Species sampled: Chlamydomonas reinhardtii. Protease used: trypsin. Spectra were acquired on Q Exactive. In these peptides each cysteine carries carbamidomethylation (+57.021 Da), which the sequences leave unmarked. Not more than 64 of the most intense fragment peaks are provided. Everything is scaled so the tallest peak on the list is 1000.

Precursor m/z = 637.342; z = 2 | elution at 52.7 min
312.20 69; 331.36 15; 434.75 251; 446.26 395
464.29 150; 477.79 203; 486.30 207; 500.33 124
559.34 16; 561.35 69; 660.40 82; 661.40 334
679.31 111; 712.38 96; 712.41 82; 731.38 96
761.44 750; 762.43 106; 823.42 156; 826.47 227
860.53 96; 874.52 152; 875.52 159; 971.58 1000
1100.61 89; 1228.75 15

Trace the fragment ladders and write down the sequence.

The 2+ precursor at m/z 637.342 corresponds to a neutral mass of 1272.669 Da.

y ions in order from the C-terminus, measured from water plus a proton (19.018):
y ion 446.26: +427.24 = an unassigned stretch
y ion 559.34: +113.08 = L/I
y ion 660.40: +101.06 = T
y ion 761.44: +101.04 = T
y ion 874.52: +113.08 = L/I
y ion 971.58: +97.06 = P
y ion 1100.61: +129.03 = E
Beyond the last y ion, up to the whole peptide (MH+): 173.07 = M with the terminal +42.01

Together the steps give (+42.01)-MEPLTTL<gap 427.24>, with each open stretch written as its mass. L stands for leucine or isoleucine, which have the same mass.

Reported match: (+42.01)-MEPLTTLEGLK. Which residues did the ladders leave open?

427.24 Da is EGLK, whose residues add up to 427.243.
The whole peptide comes to 1272.664 Da, against 1272.669 measured.

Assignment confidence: 0.99
Assigned peaks: 446.26 = y4; 486.30 = y9^2; 559.34 = y5; 660.40 = y6; 761.44 = y7; 874.52 = y8; 875.52 = y8+i; 971.58 = y9; 1100.61 = y10